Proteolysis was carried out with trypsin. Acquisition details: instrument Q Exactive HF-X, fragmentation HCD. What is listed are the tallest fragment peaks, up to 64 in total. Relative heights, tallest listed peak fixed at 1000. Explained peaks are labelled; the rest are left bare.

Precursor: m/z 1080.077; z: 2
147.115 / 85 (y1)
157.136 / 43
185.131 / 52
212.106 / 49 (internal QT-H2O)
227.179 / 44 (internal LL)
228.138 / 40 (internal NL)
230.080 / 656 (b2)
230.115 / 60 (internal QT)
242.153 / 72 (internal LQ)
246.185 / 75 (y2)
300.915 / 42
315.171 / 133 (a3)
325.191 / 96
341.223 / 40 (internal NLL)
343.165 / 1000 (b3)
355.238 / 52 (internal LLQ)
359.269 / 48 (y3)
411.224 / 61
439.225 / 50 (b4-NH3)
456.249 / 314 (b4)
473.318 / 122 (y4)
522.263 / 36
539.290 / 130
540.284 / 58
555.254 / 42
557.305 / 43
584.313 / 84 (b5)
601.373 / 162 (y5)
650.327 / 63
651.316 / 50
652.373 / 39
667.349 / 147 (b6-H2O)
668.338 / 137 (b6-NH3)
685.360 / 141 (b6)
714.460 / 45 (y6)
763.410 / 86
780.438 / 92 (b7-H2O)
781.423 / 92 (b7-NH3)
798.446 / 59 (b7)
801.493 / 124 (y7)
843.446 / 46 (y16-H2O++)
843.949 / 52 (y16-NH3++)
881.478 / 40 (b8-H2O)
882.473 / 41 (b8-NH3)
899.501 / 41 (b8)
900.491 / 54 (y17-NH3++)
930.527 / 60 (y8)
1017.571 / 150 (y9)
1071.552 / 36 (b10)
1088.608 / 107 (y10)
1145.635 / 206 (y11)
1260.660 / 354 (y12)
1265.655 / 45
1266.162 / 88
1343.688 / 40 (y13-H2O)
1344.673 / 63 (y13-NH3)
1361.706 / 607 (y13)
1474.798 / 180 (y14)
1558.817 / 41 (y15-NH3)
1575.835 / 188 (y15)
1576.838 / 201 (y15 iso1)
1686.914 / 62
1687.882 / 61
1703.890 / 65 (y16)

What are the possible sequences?
DNLLQTLTN[+0.9840]GASESIQNLVK
Assignment confidence: 99%

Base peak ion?
Peak at m/z 343.165, assigned b3: the first 3 residues (DNL), charge 1+.